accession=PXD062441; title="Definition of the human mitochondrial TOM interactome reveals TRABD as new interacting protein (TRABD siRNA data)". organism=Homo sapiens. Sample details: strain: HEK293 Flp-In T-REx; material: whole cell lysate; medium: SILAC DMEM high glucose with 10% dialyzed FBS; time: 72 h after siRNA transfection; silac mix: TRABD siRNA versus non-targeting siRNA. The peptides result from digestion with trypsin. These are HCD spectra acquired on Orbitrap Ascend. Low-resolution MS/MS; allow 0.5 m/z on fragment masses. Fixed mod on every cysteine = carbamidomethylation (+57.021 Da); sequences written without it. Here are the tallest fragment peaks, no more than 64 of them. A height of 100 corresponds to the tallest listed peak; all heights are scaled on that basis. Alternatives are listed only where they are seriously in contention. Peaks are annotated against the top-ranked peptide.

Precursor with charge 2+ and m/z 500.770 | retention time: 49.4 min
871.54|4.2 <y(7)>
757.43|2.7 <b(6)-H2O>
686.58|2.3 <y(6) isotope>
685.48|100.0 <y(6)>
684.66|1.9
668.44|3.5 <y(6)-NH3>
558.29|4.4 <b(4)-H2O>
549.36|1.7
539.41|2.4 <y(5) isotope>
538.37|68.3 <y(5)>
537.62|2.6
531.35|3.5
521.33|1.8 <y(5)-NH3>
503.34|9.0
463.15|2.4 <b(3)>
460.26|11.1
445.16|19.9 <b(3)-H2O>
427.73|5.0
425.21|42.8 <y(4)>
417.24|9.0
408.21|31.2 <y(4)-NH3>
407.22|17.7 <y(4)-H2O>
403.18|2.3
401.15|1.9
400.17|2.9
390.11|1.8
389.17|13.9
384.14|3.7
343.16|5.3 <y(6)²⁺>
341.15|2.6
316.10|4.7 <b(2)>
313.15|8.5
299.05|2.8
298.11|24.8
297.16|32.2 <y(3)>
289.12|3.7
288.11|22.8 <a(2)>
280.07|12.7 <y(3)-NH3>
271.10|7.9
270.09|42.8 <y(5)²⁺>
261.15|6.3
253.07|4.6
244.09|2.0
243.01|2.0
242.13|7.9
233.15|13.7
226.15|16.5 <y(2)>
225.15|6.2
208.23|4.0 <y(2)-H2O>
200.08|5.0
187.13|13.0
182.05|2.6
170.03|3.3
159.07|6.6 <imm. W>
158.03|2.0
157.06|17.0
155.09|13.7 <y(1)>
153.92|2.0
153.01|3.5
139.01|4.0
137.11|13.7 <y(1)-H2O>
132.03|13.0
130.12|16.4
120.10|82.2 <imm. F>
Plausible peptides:
  EWFLQAAK(+8): 99%
Modified residues: a heavy SILAC label on K8
Formula: C42[13C]6H69N9[15N]2O12
Matched intensity: 70%
Cleavages seen: 7 of 7
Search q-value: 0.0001
Protein: Glucose-6-phosphate isomerase (GPI, P06744)
Residues: 227-234
Precursor neutral mass: 999.525 Da
Order taken from the database: none